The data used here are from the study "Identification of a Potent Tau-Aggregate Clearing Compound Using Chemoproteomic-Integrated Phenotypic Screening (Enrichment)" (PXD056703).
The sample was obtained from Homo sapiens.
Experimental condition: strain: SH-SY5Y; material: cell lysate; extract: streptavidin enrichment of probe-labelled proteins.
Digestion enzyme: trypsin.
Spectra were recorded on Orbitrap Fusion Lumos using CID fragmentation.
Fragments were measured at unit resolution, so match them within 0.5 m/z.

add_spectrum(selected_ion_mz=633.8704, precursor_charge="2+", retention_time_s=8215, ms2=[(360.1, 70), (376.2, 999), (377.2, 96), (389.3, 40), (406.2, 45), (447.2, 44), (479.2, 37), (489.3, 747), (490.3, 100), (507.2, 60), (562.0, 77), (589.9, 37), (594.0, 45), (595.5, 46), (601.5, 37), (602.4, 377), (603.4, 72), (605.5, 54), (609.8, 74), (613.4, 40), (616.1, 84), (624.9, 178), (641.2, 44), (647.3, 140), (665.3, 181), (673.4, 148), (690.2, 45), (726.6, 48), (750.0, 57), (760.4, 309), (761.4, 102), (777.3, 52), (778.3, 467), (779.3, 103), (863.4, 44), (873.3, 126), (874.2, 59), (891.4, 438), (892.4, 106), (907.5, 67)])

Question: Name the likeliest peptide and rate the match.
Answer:
  MDLFSALIK(+229.16) (confident, 99%)

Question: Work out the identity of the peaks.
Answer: b3 360.1, y1 376.2, y1 iso1 377.2, y2 489.3, y2 iso1 490.3, b4 507.2, y3 602.4, y3 iso1 603.4, parent-H2O 2+ 624.9, b6-H2O 647.3, b6 665.3, y4 673.4, y5 760.4, y5 iso1 761.4, b7 778.3, b7 iso1 779.3, b8-H2O 873.3, b8-H2O iso1 874.2, b8 891.4, b8 iso1 892.4, y6 907.5

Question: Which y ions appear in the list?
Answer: y1, y2, y3, y4, y5 and y6.

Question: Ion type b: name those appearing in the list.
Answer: b3, b4, b6, b7 and b8.

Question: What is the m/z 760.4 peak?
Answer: The ion y5 gives the peak at m/z 760.4; it corresponds to the last 5 residues (SALIK), charge 1+.

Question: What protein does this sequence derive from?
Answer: (E3-independent) E2 ubiquitin-conjugating enzyme (UBE2O, Q9C0C9), residues 982 to 990.